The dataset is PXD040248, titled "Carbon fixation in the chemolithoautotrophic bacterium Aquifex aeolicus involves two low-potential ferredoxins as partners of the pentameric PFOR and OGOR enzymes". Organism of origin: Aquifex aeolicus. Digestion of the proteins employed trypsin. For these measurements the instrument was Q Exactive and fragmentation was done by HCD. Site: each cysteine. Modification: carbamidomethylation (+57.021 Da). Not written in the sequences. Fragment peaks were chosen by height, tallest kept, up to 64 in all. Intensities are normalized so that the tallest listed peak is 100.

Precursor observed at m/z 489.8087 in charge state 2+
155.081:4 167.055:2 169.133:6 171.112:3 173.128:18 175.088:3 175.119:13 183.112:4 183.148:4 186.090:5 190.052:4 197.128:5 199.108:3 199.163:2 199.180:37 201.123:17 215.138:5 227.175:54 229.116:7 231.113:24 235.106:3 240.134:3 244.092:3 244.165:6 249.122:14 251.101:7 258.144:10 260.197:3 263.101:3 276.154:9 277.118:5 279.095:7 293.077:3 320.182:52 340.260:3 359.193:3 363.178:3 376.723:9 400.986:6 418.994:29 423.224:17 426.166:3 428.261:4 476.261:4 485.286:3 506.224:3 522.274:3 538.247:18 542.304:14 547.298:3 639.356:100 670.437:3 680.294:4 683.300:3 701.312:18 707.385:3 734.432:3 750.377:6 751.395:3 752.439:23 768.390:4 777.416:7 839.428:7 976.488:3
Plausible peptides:
  LILPGGPGVR, probability 0.99
PTMs: none
Elemental formula: C45H79N13O11
Calculated mass: 977.6022 Da
Precursor error: +0.7 ppm
Matched intensity: 48%
Bond coverage: 6 of 9
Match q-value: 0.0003
Taxon: Aquifex aeolicus
Neutral mass: 977.603 Da
Fragment matches:
  155.081 internal PG
  175.119 y1
  199.180 a2
  227.175 b2
  320.182 y7(2+)
  340.260 b3
  376.723 y8(2+)
  428.261 y4
  485.286 y5
  542.304 y6
  639.356 y7
  752.439 y8